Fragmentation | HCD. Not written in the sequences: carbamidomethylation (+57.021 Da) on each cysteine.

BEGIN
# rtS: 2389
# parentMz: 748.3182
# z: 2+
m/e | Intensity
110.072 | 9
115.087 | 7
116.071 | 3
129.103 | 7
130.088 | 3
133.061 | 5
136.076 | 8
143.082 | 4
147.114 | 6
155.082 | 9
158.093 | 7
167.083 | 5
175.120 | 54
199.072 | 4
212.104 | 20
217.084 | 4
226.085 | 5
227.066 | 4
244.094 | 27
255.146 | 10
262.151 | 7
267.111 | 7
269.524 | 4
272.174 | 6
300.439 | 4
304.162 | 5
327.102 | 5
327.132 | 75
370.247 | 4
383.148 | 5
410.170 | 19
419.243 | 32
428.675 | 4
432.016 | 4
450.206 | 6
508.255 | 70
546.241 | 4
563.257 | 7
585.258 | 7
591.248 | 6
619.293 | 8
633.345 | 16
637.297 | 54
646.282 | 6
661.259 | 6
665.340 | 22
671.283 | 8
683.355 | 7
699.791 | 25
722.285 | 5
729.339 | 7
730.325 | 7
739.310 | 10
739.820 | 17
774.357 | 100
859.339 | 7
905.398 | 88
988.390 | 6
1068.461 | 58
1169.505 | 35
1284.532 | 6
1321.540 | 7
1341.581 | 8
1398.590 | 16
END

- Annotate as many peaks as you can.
  y1 175.120
y2 304.162
y4 508.255
y5 637.297
y6 774.357
y7 905.398
y8 1068.461
y9 1169.505
y9^2+ 585.258
y10 1284.532
y11^2+ 671.283
y12 1398.590
y12^2+ 699.791
b2 155.082
b3 212.104
b4 327.132
b6 591.248
b7 722.285
b8 859.339
b9 988.390
b12^2+ 661.259
y1-17 158.093
y5-18 619.293
b5-18 410.170
precursor-18^2+ 739.310
internal-DT-18 199.072
internal-DT 217.084
internal-HE 267.111
imm. H 110.072
imm. Y 136.076

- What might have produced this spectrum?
  * PGGDTYMHEGFER (prob. 99%)

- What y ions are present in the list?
  y1, y2, y4, y5, y6, y7, y8, y9, y10, y11 and y12.